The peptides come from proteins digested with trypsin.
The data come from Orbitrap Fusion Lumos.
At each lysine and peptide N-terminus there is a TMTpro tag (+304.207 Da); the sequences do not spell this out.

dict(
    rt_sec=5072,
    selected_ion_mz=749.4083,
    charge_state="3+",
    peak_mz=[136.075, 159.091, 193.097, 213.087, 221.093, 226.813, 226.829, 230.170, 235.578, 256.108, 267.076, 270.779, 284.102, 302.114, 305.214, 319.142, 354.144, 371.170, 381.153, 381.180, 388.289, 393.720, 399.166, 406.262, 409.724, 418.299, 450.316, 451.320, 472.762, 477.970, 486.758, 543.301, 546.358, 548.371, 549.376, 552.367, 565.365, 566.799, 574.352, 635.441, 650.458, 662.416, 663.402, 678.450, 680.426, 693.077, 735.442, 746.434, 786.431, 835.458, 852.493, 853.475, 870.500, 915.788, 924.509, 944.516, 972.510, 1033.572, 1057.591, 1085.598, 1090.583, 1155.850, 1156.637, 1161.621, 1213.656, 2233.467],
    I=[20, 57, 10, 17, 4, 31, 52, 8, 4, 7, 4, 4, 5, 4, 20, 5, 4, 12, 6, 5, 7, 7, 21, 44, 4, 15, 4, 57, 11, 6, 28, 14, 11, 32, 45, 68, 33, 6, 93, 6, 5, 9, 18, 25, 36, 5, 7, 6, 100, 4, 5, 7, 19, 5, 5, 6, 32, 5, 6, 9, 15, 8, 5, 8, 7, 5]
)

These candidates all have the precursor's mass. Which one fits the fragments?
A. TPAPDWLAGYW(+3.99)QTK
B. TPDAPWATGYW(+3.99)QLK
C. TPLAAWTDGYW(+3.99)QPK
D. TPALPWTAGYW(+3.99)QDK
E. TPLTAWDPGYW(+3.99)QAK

Answer: A

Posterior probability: 90%
Peaks accounted for: 786.431 = b5, 574.352 = b3, 552.367 = y2, 159.091 = immonium W, 451.320 = y1, 406.262 = b1, 680.426 = y3, 972.510 = b6, 399.166 = internal PDW, 305.214 = tag ion, 136.075 = immonium Y, 870.500 = y4, 663.402 = y3-NH3, 213.087 = internal PD, 1090.583 = y6, 546.358 = a3, 193.097 = internal GY-CO, 662.416 = y3-H2O, 1085.598 = b7, 1161.621 = y7, 1213.656 = b9, 853.475 = y4-NH3, 944.516 = a6, 1033.572 = y5, 852.493 = y4-H2O, 1156.637 = b8, 319.142 = internal W(+3.99)Q, 354.144 = internal YW(+3.99), 221.093 = internal GY, 302.114 = internal DW